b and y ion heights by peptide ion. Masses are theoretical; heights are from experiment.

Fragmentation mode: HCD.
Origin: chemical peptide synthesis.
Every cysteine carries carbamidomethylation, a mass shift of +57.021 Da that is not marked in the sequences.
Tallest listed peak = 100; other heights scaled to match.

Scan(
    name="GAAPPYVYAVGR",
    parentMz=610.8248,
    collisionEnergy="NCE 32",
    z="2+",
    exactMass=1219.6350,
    mz=np.array([129.066, 175.119, 200.103, 232.140, 297.156, 331.209, 402.246, 462.751, 511.277, 565.309, 664.378, 827.441, 924.494, 1021.547]),
    relInt=np.array([4, 2, 3, 1, 2, 1, 3, 18, 100, 11, 10, 9, 39, 16]),
    annotation=["b2", "y1", "b3", "y2", "b4", "y3", "y4", "y8(2+)", "y9(2+)", "y5", "y6", "y7", "y8", "y9"]
)

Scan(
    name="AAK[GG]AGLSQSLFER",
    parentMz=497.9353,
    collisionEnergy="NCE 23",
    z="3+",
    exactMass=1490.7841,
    mz=np.array([143.081, 175.119, 226.119, 282.661, 304.162, 313.685, 326.177, 357.201, 385.219, 390.206, 421.230, 433.722, 451.230, 464.746, 490.264, 513.278, 518.775, 521.288, 554.293, 564.314, 626.362, 651.346, 675.362, 710.881, 713.394, 779.405, 841.453, 866.437, 928.485, 1036.542, 1041.569]),
    relInt=np.array([11, 4, 3, 6, 10, 9, 6, 10, 13, 11, 10, 15, 69, 13, 1, 6, 2, 2, 6, 38, 36, 100, 35, 7, 16, 22, 6, 12, 8, 2, 1]),
    annotation=["b2", "y1", "y3(2+)", "y4(2+)", "y2", "b6(2+)", "y5(2+)", "b7(2+)", "b3", "y6(2+)", "b8(2+)", "y7(2+)", "y3", "b9(2+)", "y8(2+)", "b5", "y9(2+)", "b10(2+)", "y10(2+)", "y4", "b6", "y5", "y11(2+)", "y12(2+)", "b7", "y6", "b8", "y7", "b9", "y9", "b10"]
)

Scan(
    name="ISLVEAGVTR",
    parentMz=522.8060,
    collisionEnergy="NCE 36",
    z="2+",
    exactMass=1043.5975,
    mz=np.array([175.119, 201.123, 276.167, 314.207, 375.235, 432.257, 503.294, 632.336, 731.405, 844.489, 931.521]),
    relInt=np.array([13, 37, 5, 7, 3, 23, 55, 100, 65, 33, 45]),
    annotation=["y1", "b2", "y2", "b3", "y3", "y4", "y5", "y6", "y7", "y8", "y9"]
)

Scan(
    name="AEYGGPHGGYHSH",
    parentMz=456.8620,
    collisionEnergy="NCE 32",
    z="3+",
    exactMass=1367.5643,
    mz=np.array([156.077, 201.087, 243.109, 397.670, 446.196, 474.707, 503.218, 584.750, 649.271, 657.274, 794.333, 1005.429]),
    relInt=np.array([100, 46, 41, 12, 14, 19, 60, 69, 13, 35, 7, 6]),
    annotation=["y1", "b2", "y2", "y7(2+)", "y8(2+)", "y9(2+)", "y10(2+)", "y11(2+)", "y12(2+)", "y6", "y7", "y10"]
)

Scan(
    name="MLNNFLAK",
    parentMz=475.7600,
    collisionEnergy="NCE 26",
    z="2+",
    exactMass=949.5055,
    mz=np.array([147.113, 218.150, 245.132, 331.234, 359.175, 410.240, 478.302, 592.345, 620.286, 706.388, 819.472]),
    relInt=np.array([7, 10, 21, 5, 2, 5, 5, 10, 2, 100, 43]),
    annotation=["y1", "y2", "b2", "y3", "b3", "y7(2+)", "y4", "y5", "b5", "y6", "y7"]
)

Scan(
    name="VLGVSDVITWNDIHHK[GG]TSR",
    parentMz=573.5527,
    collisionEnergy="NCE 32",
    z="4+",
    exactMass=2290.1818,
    mz=np.array([175.119, 213.160, 262.151, 270.181, 363.199, 369.250, 440.231, 496.773, 503.583, 554.286, 571.309, 574.301, 605.337, 611.308, 670.377, 704.347, 742.395, 754.871, 811.413, 860.948, 879.454, 918.461, 961.977, 992.538, 1107.565, 1221.608, 1508.735]),
    relInt=np.array([7, 16, 4, 7, 8, 4, 9, 8, 2, 11, 15, 14, 12, 24, 8, 53, 26, 100, 47, 10, 27, 11, 28, 7, 6, 9, 3]),
    annotation=["y1", "b2", "y2", "b3", "y3", "b4", "y6(2+)", "y7(2+)", "y11(3+)", "y8(2+)", "b6", "y13(3+)", "y4", "y9(2+)", "b7", "y10(2+)", "y5", "y11(2+)", "y12(2+)", "y13(2+)", "y6", "y14(2+)", "y15(2+)", "y7", "y8", "y9", "y11"]
)